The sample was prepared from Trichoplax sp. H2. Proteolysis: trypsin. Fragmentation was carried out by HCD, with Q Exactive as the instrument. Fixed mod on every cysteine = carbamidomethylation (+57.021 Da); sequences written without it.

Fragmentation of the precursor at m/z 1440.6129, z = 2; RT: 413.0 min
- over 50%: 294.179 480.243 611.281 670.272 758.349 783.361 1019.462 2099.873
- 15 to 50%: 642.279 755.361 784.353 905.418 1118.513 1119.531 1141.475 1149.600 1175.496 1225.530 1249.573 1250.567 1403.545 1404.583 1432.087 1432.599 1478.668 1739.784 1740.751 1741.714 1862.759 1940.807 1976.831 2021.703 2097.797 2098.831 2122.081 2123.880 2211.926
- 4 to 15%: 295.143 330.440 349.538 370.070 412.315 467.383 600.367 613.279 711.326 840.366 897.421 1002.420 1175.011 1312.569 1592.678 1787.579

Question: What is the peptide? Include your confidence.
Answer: STAGDTHLGGEDFDNNMVNFFMGEFK - firm

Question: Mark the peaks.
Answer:
294.179	y2
295.143	internal FF
480.243	y4
611.281	y5
642.279	a7
670.272	b7
755.361	a8
758.349	y6
783.361	b8
840.366	b9
905.418	y7
1002.420	y8-17
1019.462	y8
1118.513	y9
1141.475	b12
1249.573	y10
1250.567	y10 iso1
1403.545	b14
1432.087	prec-17^2+
1432.599	prec-17^2+ iso1
1592.678	y13

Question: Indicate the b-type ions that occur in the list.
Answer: b7, b8, b9, b12 and b14.

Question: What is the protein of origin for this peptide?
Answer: Heat shock cognate protein 70 (TRIADDRAFT_38294, B3S8M5, Trichoplax adhaerens), residues 221 to 246 (shared; other genes: 1).